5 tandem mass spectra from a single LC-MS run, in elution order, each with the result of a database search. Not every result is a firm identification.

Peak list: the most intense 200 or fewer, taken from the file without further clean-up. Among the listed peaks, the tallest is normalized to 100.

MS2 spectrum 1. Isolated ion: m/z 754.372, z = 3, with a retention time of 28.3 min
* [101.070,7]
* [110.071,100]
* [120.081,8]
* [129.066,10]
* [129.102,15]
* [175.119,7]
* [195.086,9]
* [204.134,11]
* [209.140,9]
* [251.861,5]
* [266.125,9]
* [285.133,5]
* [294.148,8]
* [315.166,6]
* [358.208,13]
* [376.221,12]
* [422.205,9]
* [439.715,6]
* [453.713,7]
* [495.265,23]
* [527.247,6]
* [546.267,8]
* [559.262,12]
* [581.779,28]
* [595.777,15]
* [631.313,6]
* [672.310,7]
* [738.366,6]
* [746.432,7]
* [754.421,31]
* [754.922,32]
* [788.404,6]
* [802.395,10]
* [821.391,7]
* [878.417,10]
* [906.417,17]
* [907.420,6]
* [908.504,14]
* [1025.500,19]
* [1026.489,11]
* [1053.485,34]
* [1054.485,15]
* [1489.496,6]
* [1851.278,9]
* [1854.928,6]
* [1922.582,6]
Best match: AGNN(+0.98)GTRPHFHVSNLVHGAM(+15.99)K
Estimated confidence: moderate
Next best: AGN(+0.98)NGTRPHFHVSNLVHGAM(+15.99)K [very weak]
The peaks do not settle the modification site.
Peak identities for the leading candidate:
  294.148 y2 +M(+15.99)K
  422.205 y4 +GA
  559.262 y5 +H
  129.066 b2 +AG
  672.310 b7
  906.417 b9 +PH
  453.713 b9 2+
  1053.485 b10 +F
  527.247 b10 2+
  595.777 b11 2+ +H
  802.395 b15 2+
  129.102 y1-H2O
  358.208 y4-CH4SO
  495.265 y5-CH4SO
  738.366 y13-NH3 2+
  101.070 a2
  195.086 int. HG
  266.125 int. HGA
  285.133 int. HF
  315.166 int. SNL
  110.071 immonium H
  120.081 immonium F
  907.420 b9 isotope
  1054.485 b10 isotope

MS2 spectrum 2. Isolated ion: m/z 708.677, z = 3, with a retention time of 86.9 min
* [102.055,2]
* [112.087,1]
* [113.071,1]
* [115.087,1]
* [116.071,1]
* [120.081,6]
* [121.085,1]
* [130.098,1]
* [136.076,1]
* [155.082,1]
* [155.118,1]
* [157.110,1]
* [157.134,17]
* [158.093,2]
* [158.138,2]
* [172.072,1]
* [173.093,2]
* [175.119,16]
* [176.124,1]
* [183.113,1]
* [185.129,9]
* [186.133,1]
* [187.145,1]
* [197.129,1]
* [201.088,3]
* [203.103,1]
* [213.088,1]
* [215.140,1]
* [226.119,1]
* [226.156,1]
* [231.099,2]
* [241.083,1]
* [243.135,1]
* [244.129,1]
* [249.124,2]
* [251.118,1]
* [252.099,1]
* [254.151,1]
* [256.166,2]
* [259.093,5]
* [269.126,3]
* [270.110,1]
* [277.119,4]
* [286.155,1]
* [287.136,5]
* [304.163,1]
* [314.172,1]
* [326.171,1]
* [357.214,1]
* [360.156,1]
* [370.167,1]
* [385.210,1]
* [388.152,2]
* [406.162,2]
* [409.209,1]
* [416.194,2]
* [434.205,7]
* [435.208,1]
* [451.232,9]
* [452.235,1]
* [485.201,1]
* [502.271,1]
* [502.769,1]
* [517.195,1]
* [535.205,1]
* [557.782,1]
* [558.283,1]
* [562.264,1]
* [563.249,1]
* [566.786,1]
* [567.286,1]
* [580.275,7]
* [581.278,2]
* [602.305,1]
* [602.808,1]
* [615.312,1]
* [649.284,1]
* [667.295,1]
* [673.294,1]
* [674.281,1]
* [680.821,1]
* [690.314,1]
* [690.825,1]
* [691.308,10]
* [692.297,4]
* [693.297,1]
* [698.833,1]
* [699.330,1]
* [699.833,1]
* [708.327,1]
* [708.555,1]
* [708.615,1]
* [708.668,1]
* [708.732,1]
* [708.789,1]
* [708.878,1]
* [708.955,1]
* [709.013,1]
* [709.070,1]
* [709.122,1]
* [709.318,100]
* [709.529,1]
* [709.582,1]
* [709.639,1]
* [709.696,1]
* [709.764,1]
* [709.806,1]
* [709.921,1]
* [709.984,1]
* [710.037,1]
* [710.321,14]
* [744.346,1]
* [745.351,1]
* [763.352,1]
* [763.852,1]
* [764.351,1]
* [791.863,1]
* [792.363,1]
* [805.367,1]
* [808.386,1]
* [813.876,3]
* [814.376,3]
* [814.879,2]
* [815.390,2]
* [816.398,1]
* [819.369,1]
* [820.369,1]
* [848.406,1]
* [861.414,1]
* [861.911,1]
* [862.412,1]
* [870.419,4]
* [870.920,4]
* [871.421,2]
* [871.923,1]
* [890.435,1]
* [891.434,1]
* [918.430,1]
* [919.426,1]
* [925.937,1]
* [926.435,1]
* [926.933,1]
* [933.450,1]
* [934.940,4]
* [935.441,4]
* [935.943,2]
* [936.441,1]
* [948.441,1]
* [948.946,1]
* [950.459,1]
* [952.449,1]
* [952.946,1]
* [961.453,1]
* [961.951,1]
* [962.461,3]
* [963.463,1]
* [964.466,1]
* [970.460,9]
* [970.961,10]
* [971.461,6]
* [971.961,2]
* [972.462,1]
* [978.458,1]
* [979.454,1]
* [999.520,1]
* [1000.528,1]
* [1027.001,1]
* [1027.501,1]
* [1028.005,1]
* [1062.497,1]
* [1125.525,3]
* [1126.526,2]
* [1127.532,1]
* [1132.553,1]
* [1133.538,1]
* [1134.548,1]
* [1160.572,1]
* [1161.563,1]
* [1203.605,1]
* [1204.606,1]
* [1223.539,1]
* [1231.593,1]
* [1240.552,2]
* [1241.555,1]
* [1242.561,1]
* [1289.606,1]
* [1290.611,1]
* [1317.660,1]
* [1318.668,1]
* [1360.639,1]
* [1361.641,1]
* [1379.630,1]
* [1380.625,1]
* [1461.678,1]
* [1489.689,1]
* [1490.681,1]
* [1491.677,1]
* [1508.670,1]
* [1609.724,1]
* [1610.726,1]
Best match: ALAELTERDYATVE(-18.01)EFER
Estimated confidence: strong
Next best: none
Peak identities:
  175.119 y1 +R
  304.163 y2 +E
  451.232 y3 +F
  226.119 y3 2+
  580.275 y4 +E
  691.308 y5 +E(-18.01)
  962.461 y8 +ATV
  1125.525 y9 +Y
  1240.552 y10 +D
  698.833 y11 2+ +R
  763.352 y12 2+ +E
  813.876 y13 2+ +T
  870.419 y14 2+ +L
  934.940 y15 2+ +E
  970.460 y16 2+ +A
  1027.001 y17 2+ +L
  185.129 b2 +AL
  256.166 b3 +A
  385.210 b4 +E
  999.520 b9
  157.110 y1-H2O
  158.093 y1-NH3
  286.155 y2-H2O
  287.136 y2-NH3
  434.205 y3-NH3
  562.264 y4-H2O
  563.249 y4-NH3
  673.294 y5-H2O
  674.281 y5-NH3
  1379.630 y11-NH3
  690.314 y11-NH3 2+
  1508.670 y12-NH3
  1609.724 y13-NH3
  805.367 y13-NH3 2+
  861.414 y14-H2O 2+
  861.911 y14-NH3 2+
  925.937 y15-H2O 2+
  961.453 y16-H2O 2+
  157.134 a2
  357.214 a4
  155.082 int. AT-H2O
  173.093 int. AT
  187.145 int. LT-CO
  197.129 int. LT-H2O
  201.088 int. AE
  203.103 int. TE-CO
  213.088 int. E(-18.01)E-CO
  215.140 int. LT
  231.099 int. TE
  241.083 int. E(-18.01)E
  243.135 int. EL
  249.124 int. EF-CO
  277.119 int. EF
  314.172 int. LAE
  388.152 int. E(-18.01)EF
  406.162 int. EFE
  517.195 int. E(-18.01)EFE
  102.055 immonium E
  112.087 immonium R-NH3
  120.081 immonium F
  136.076 immonium Y
  121.085 immonium F isotope
  158.138 a2 isotope
  176.124 y1 isotope
  186.133 b2 isotope
  435.208 y3-NH3 isotope
  452.235 y3 isotope
  581.278 y4 isotope
  699.330 y11 2+ isotope
  699.833 y11 2+ 2nd isotope
  763.852 y12 2+ isotope
  764.351 y12 2+ 2nd isotope
  814.376 y13 2+ isotope
  814.879 y13 2+ 2nd isotope
  862.412 y14-NH3 2+ isotope
  870.920 y14 2+ isotope
  871.421 y14 2+ 2nd isotope
  871.923 y14 2+ 3rd isotope
  926.435 y15-H2O 2+ isotope
  926.933 y15-H2O 2+ 2nd isotope
  935.441 y15 2+ isotope
  935.943 y15 2+ 2nd isotope
  936.441 y15 2+ 3rd isotope
  961.951 y16-H2O 2+ isotope
  963.463 y8 isotope
  964.466 y8 2nd isotope
  970.961 y16 2+ isotope
  971.461 y16 2+ 2nd isotope
  971.961 y16 2+ 3rd isotope
  1000.528 b9 isotope
  1027.501 y17 2+ isotope
  1028.005 y17 2+ 2nd isotope
  1126.526 y9 isotope
  1127.532 y9 2nd isotope
  1241.555 y10 isotope
  1242.561 y10 2nd isotope
  1380.625 y11-NH3 isotope
  1610.726 y13-NH3 isotope

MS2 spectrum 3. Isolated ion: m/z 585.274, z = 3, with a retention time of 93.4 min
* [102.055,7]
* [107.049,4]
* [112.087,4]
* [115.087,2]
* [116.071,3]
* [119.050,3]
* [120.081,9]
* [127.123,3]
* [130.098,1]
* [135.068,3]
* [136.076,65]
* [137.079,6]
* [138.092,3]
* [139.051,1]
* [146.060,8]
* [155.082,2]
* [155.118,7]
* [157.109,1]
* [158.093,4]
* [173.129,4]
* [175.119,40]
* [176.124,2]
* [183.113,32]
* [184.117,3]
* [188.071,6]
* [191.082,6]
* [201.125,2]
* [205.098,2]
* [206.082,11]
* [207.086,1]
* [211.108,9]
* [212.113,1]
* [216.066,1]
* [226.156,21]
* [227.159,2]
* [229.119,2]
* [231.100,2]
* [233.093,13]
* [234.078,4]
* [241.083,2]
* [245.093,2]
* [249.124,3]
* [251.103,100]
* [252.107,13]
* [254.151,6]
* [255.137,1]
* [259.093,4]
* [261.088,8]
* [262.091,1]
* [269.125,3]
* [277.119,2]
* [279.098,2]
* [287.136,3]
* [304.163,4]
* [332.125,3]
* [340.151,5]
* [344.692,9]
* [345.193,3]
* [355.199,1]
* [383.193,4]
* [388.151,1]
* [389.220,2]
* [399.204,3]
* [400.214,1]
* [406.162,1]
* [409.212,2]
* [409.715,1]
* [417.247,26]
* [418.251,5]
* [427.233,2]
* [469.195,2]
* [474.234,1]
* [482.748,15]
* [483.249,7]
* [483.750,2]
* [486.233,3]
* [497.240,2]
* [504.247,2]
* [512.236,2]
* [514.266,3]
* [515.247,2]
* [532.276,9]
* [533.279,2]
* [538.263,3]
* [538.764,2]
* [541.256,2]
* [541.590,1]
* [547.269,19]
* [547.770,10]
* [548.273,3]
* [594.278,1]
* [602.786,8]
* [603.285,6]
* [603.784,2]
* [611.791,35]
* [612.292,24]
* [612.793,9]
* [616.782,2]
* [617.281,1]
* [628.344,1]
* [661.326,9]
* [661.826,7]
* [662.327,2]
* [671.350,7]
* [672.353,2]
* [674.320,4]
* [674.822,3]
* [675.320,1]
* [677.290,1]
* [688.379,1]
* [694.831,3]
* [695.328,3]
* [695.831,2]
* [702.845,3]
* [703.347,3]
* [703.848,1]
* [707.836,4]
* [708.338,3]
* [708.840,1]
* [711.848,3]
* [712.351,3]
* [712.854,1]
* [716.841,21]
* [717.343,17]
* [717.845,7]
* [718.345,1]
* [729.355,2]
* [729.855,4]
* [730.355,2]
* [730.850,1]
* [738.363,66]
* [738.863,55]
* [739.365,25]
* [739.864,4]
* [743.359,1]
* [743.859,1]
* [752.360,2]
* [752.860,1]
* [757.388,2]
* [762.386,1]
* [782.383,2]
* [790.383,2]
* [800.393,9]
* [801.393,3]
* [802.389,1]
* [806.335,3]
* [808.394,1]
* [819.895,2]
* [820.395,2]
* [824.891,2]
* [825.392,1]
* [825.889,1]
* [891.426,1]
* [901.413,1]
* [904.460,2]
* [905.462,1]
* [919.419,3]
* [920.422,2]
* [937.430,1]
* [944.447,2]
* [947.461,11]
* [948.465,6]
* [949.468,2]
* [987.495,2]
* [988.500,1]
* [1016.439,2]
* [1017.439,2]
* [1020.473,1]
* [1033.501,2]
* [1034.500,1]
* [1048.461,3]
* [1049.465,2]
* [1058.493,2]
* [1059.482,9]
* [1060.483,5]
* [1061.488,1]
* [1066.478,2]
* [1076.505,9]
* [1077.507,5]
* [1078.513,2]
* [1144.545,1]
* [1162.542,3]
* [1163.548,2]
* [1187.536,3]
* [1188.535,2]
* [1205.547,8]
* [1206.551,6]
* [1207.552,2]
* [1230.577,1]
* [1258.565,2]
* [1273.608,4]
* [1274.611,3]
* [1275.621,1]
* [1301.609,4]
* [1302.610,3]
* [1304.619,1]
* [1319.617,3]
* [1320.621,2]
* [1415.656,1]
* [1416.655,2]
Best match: no confident match

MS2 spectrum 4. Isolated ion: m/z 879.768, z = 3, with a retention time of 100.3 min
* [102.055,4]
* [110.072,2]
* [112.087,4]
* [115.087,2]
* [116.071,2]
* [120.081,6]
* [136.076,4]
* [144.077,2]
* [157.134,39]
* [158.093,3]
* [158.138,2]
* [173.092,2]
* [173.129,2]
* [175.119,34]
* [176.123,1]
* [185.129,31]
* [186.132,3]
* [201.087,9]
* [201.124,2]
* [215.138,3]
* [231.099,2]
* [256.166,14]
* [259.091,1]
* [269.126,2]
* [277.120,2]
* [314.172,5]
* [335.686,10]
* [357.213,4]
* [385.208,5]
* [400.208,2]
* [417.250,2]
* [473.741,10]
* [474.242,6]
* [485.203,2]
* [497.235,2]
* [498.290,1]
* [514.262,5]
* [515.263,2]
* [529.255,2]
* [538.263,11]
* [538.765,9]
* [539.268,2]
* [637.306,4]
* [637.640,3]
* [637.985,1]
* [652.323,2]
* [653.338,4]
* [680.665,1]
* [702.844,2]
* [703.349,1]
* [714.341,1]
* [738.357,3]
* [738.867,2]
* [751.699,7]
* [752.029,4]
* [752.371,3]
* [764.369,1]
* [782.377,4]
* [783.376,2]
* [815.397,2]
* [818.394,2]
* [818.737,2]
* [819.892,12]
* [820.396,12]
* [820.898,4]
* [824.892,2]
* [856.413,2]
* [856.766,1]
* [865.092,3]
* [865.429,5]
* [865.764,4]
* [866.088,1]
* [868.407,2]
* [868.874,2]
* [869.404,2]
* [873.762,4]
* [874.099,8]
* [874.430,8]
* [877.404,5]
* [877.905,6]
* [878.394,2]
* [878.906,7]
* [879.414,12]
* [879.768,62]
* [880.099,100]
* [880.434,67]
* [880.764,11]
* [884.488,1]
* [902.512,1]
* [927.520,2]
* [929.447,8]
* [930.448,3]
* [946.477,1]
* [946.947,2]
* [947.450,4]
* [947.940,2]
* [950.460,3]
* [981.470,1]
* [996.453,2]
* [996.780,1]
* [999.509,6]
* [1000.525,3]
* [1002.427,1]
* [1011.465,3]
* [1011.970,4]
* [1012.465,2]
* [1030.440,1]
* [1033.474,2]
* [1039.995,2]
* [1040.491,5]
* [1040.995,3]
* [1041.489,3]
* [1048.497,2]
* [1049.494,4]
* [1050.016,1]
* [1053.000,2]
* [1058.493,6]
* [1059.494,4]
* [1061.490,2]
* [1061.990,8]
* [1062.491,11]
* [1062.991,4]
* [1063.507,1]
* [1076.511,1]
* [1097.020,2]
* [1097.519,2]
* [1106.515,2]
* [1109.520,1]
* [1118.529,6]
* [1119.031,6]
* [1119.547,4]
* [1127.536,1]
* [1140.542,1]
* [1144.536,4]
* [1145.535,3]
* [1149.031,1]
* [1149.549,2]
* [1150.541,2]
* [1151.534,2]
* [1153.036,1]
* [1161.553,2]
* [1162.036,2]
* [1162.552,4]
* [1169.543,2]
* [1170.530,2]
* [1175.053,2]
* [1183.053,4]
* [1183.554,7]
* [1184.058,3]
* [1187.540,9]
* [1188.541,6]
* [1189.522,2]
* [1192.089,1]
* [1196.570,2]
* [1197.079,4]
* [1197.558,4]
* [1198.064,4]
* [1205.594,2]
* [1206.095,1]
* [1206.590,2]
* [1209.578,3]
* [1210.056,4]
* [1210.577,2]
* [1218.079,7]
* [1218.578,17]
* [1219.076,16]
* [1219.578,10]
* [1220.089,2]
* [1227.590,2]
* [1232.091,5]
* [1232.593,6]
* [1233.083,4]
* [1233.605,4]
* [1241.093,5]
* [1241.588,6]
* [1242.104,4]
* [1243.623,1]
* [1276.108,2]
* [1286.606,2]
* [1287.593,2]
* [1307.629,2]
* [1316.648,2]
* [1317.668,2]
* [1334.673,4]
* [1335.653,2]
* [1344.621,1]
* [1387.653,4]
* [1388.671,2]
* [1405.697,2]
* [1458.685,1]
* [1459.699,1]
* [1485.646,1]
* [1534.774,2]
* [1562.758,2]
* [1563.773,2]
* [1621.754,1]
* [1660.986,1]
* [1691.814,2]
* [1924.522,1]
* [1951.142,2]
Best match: ALAELTERDYATVEEFERD(-18.01)LER
Estimated confidence: moderate
Next best: ALAELTERDYATVEEFERDLE(-18.01)R [very weak]
The peaks do not settle the modification site.
Peak identities for the leading candidate:
  175.119 y1 +R
  417.250 y3 +LE
  514.262 y4 +D(-18.01)
  335.686 y5 2+ +R
  400.208 y6 2+ +E
  946.477 y7 +F
  473.741 y7 2+
  538.263 y8 2+ +E
  652.323 y10 2+ +VE
  702.844 y11 2+ +T
  738.357 y12 2+ +A
  819.892 y13 2+ +Y
  877.404 y14 2+ +D
  818.394 y20 3+
  185.129 b2 +AL
  256.166 b3 +A
  385.208 b4 +E
  498.290 b5 +L
  884.488 b8 +TER
  999.509 b9 +D
  1334.673 b12 +YAT
  1562.758 b14 +VE
  1691.814 b15 +E
  1232.091 b21 2+
  158.093 y1-NH3
  497.235 y4-NH3
  653.338 y5-NH3
  782.377 y6-NH3
  929.447 y7-NH3
  1058.493 y8-NH3
  529.255 y8-H2O 2+
  1187.540 y9-NH3
  1286.606 y10-NH3
  1387.653 y11-NH3
  1458.685 y12-NH3
  1621.754 y13-NH3
  868.407 y14-H2O 2+
  946.947 y15-NH3 2+
  1011.465 y16-NH3 2+
  1061.490 y17-H2O 2+
  1061.990 y17-NH3 2+
  1118.529 y18-NH3 2+
  1183.053 y19-NH3 2+
  1218.079 y20-H2O 2+
  1218.578 y20-NH3 2+
  1316.648 b12-H2O
  157.134 a2
  357.213 a4
  1534.774 a14
  873.762 precursor-H2O 3+
  874.099 precursor-NH3 3+
  879.768 precursor 3+
  173.092 int. AT
  173.129 int. TV-CO
  201.087 int. AE
  201.124 int. TV
  215.138 int. LT
  231.099 int. TE
  259.091 int. EE
  277.120 int. EF
  314.172 int. LAE
  102.055 immonium E
  112.087 immonium R-NH3
  120.081 immonium F
  136.076 immonium Y
  158.138 a2 isotope
  176.123 y1 isotope
  186.132 b2 isotope
  474.242 y7 2+ isotope
  515.263 y4 isotope
  538.765 y8 2+ isotope
  539.268 y8 2+ 2nd isotope
  703.349 y11 2+ isotope
  783.376 y6-NH3 isotope
  820.396 y13 2+ isotope
  820.898 y13 2+ 2nd isotope
  874.430 precursor-NH3 3+ isotope
  877.905 y14 2+ isotope
  880.099 precursor 3+ isotope
  880.434 precursor 3+ 2nd isotope
  880.764 precursor 3+ 3rd isotope
  930.448 y7-NH3 isotope
  947.450 y15-NH3 2+ isotope
  1011.970 y16-NH3 2+ isotope
  1012.465 y16-NH3 2+ 2nd isotope
  1059.494 y8-NH3 isotope
  1062.491 y17-NH3 2+ isotope
  1062.991 y17-NH3 2+ 2nd isotope
  1119.031 y18-NH3 2+ isotope
  1183.554 y19-NH3 2+ isotope
  1184.058 y19-NH3 2+ 2nd isotope
  1188.541 y9-NH3 isotope
  1219.076 y20-NH3 2+ isotope
  1219.578 y20-NH3 2+ 2nd isotope
  1220.089 y20-NH3 2+ 3rd isotope
  1232.593 b21 2+ isotope
  1459.699 y12-NH3 isotope
  1563.773 b14 isotope

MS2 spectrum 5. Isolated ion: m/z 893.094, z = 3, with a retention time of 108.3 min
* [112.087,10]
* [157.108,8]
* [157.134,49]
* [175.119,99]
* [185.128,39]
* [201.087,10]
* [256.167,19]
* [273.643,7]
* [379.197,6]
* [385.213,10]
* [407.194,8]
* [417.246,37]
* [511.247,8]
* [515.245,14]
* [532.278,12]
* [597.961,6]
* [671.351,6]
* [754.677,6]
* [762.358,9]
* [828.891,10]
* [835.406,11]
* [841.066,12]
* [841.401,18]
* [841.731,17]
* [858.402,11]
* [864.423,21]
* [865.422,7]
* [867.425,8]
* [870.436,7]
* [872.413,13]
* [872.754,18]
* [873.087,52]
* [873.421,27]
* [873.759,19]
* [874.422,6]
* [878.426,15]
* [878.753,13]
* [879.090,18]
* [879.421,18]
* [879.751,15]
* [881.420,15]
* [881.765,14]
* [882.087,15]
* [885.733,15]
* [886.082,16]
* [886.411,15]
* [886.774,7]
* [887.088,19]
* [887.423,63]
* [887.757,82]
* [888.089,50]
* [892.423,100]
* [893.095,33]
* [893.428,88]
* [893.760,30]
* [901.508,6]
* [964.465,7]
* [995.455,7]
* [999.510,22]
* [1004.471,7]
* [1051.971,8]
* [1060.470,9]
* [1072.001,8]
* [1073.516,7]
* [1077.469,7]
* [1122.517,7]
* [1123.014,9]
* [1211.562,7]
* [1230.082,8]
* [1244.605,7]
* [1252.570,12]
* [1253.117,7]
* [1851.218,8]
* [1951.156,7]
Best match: ALAELTERDYATVEEFERDLER plus a sodium ion in place of a proton (+21.982 Da), site not determined
Estimated confidence: weak
Next best: none
Peak identities:
  175.119 y1 +R
  417.246 y3 +LE
  532.278 y4 +D
  828.891 y13 2+
  964.465 y15 2+ +RD
  1211.562 y19 2+
  185.128 b2 +AL
  256.167 b3 +A
  385.213 b4 +E
  511.247 b9 2+
  995.455 b17 2+
  1073.516 b18 2+ +R
  157.108 y1-H2O
  515.245 y4-NH3
  671.351 y5-NH3
  1004.471 b9-NH3
  1122.517 b19-NH3 2+
  157.134 a2
  887.088 precursor-H2O 3+
  887.423 precursor-NH3 3+
  893.095 precursor 3+
  201.087 int. AE
  112.087 immonium R-NH3
  887.757 precursor-NH3 3+ isotope
  888.089 precursor-NH3 3+ 2nd isotope
  893.428 precursor 3+ isotope
  893.760 precursor 3+ 2nd isotope
  1123.014 b19-NH3 2+ isotope

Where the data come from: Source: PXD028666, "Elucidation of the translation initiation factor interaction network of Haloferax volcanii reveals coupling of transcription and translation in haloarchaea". The origin of the sample is Haloferax volcanii. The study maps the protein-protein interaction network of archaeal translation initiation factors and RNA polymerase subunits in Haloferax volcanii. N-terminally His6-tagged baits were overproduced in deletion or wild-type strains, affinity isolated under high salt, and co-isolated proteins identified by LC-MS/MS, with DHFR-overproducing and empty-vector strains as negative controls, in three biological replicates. Experimental condition: material: cytoplasmic extract, nickel affinity eluate; extract: His6-tag co-affinity isolation, tryptic digest. Protease: trypsin. Instrument = LTQ Orbitrap Velos; fragmentation = HCD.